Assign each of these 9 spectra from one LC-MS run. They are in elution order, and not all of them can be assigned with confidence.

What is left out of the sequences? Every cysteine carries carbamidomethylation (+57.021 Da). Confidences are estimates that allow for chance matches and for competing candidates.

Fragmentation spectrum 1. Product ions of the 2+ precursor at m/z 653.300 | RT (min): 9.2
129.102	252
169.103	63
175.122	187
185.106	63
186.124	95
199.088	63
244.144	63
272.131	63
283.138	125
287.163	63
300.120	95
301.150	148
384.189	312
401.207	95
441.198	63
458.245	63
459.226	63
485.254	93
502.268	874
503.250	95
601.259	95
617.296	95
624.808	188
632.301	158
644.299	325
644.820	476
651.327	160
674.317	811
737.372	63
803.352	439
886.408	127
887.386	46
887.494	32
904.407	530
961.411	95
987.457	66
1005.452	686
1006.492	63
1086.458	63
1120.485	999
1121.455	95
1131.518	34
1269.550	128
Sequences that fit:
1. GKDTTEGDTPER | confident, 99%
PTMs: none; Calculated mass: 1304.5844 Da
Explained peaks:
- 169.10: b2-NH3
- 175.12: y1
- 186.12: b2
- 283.14: b3-H2O
- 301.15: b3
- 384.19: b4-H2O
- 401.21: y3
- 485.25: b5-H2O
- 502.27: y4
- 503.25: b5
- 617.30: y5
- 624.81: y11++
- 632.30: b6
- 644.30: prec-H2O++
- 674.32: y6
- 803.35: y7
- 886.41: y8-H2O
- 887.39: b9-H2O
- 904.41: y8
- 987.46: y9-H2O
- 1005.45: y9
- 1120.49: y10
- 1131.52: b11

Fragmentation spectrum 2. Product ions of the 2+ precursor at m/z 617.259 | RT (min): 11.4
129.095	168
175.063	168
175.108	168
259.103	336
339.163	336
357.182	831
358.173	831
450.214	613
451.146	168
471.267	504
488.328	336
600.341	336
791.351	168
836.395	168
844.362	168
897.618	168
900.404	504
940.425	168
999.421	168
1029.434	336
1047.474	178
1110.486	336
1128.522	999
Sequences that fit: unidentified

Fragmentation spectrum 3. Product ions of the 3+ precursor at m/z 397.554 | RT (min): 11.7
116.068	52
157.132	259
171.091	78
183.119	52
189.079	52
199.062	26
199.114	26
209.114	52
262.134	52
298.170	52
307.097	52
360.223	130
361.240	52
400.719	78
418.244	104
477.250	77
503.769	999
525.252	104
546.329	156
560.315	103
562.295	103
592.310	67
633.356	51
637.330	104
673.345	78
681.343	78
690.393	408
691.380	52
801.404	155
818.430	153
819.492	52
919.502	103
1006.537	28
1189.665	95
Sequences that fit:
1. ALSTQGSSVGRK | confident, 99%
PTMs: none; Calculated mass: 1189.6415 Da
Explained peaks:
- 157.13: a2
- 360.22: y3
- 400.72: y8-H2O++
- 503.77: y10++
- 546.33: y5
- 560.32: y11++
- 633.36: y6
- 673.35: y7-NH3
- 690.39: y7
- 801.40: y8-NH3
- 818.43: y8
- 919.50: y9
- 1006.54: y10

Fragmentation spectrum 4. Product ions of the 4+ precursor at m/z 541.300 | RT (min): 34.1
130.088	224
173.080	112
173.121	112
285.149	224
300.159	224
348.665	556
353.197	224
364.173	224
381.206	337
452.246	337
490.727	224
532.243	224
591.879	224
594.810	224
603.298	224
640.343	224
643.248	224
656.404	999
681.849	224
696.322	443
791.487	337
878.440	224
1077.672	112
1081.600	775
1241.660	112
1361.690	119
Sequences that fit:
1. RSHAEDLGNLEGVKPAVLTR | fairly confident, 90%
PTMs: none; Calculated mass: 2161.1604 Da
Explained peaks:
- 300.16: internal LEG
- 348.67: b6++
- 364.17: b3-NH3
- 381.21: b3
- 452.25: b4
- 490.73: b9++
- 591.88: y11++
- 603.30: b11-NH3++
- 640.34: y18+++
- 656.40: y6
- 696.32: b6
- 791.49: y15++
- 1081.60: prec++
- 1361.69: b13-NH3

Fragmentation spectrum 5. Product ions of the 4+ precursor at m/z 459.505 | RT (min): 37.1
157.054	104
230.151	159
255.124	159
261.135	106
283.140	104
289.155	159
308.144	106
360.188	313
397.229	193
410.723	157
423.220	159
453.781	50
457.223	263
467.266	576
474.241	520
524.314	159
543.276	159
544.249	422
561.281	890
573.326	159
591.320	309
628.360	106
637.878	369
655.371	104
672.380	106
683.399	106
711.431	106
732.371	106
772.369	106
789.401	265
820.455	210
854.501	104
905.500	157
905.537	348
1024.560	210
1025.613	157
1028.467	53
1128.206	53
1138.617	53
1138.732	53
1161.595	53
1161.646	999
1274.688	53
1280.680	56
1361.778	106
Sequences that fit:
1. HGILRENIIDLSNANR | confident, 99%
PTMs: none; Calculated mass: 1833.9809 Da
Explained peaks:
- 289.16: y2
- 360.19: y3
- 410.72: b7++
- 457.22: y4-NH3
- 467.27: b8++
- 474.24: y4
- 543.28: y5-H2O
- 544.25: y5-NH3
- 561.28: y5
- 637.88: b11++
- 672.38: b12-H2O++
- 772.37: y7-NH3
- 789.40: y7
- 820.46: b7
- 1161.65: b10
- 1274.69: b11
- 1361.78: b12

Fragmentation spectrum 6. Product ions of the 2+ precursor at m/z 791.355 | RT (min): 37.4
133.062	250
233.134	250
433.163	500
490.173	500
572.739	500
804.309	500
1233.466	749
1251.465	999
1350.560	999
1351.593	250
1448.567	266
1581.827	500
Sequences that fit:
1. GSGACGVNTMASSAVVN | fairly confident, 90%
PTMs: only the fixed ones; Calculated mass: 1580.6923 Da
Explained peaks:
- 133.06: y1
- 433.16: b5
- 490.17: b6
- 804.31: b9
- 1233.47: b14-H2O
- 1251.47: b14
- 1350.56: b15

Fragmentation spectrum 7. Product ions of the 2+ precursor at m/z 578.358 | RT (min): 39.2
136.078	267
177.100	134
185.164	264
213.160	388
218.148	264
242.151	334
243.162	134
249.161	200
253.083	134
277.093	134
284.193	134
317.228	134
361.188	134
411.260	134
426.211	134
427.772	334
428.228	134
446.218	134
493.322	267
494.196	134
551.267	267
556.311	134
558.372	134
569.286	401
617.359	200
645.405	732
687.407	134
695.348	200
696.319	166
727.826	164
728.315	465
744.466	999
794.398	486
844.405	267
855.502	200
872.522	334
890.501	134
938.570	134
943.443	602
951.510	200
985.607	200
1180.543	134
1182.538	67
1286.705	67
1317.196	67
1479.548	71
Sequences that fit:
1. AVIQVSQIVAK | fairly confident, 95%
PTMs: none; Calculated mass: 1154.7023 Da
Explained peaks:
- 218.15: y2
- 284.19: b3
- 317.23: y3
- 427.77: y8-H2O++
- 493.32: y9++
- 558.37: y5
- 645.41: y6
- 744.47: y7
- 855.50: y8-NH3
- 872.52: y8
- 938.57: b9
- 985.61: y9

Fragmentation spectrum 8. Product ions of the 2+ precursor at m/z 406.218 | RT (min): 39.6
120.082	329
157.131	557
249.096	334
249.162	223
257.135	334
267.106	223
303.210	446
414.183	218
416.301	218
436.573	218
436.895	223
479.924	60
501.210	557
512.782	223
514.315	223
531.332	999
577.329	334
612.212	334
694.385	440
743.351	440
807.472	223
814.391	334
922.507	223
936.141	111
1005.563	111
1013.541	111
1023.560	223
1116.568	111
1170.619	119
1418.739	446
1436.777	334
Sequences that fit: not identified

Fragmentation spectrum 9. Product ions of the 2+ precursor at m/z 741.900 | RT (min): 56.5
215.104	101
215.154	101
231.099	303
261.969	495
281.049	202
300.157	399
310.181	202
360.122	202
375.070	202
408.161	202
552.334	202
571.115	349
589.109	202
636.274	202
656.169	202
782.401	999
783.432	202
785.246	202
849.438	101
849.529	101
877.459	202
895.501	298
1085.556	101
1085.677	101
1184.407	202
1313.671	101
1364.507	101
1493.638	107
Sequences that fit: unknown

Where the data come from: The digesting enzyme was trypsin.